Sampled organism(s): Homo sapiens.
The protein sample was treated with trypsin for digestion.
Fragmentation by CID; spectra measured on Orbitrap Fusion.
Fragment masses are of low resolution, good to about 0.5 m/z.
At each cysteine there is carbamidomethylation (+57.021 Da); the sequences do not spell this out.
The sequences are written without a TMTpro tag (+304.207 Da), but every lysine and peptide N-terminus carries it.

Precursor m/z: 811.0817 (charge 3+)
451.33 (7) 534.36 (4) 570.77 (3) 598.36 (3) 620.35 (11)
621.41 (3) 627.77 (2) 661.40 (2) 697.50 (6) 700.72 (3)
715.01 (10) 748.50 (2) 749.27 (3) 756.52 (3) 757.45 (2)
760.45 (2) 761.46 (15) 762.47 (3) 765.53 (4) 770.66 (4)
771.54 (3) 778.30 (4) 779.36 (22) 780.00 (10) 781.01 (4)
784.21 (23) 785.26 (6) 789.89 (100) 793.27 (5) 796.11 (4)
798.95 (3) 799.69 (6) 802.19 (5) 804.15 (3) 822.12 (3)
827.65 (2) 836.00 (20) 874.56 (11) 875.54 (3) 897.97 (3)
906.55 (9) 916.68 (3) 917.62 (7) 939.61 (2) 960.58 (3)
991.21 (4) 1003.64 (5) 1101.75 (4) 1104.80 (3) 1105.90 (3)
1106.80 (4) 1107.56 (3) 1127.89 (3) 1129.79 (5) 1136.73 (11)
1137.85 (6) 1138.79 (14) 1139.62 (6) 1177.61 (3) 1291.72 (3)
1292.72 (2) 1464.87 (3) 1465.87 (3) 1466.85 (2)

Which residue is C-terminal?
K = lysine.

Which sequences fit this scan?
SLDGASVNENHEIYM[Oxidation]K - very strong

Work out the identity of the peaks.
  451.33 y1
  598.36 y2
  761.46 y3
  874.56 y4
  1003.64 y5
  798.95 y10^2
  620.35 b3
  748.50 b5
  1177.61 b9
  1291.72 b10
  715.01 b11^2
  779.36 b12^2
  836.00 b13^2
  789.89 y10-18^2
  906.55 y13^2 or a7
  621.41 b3+i
  762.47 y3+i
  875.54 y4+i
  1292.72 b10+i

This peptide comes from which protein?
Isoform 2 of Band 4.1-like protein 3 (EPB41L3, Q9Y2J2-2), residues 443 to 458 (shared; other genes: 1).

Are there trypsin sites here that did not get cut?
None present.